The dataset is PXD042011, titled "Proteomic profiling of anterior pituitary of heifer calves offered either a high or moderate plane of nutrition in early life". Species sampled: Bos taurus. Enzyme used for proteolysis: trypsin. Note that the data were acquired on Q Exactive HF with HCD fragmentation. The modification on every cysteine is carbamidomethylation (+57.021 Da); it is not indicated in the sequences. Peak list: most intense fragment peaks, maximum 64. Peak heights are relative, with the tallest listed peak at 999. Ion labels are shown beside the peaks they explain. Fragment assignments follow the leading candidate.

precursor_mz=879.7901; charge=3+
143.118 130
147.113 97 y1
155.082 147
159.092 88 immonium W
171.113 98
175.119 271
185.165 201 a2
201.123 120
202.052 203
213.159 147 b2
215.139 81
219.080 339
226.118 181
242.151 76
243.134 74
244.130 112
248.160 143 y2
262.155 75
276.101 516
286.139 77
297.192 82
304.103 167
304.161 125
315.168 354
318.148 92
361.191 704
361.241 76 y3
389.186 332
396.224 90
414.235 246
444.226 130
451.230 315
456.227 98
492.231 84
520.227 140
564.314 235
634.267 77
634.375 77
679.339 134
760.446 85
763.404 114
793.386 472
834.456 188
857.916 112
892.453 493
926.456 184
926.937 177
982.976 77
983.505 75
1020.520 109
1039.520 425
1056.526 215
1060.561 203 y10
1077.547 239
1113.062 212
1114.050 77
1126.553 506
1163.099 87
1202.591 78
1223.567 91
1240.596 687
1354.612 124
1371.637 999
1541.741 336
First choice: IVTNLGLQWLEYM(ox)DGQATNLITK
Confidence: 0.90
Close rivals: none found
Modified residues: oxidation on M13
Precursor mass error: -1.3 ppm
Matched intensity: 7%
Source protein: Fraser extracellular matrix complex subunit 1 (FRAS1, F1N740)
Residues: 2440-2462
Taxon: Bos taurus
Measured neutral mass: 2636.348 Da
Order not fixed by the main ion series: I1-V2, T3-M13, D14-L20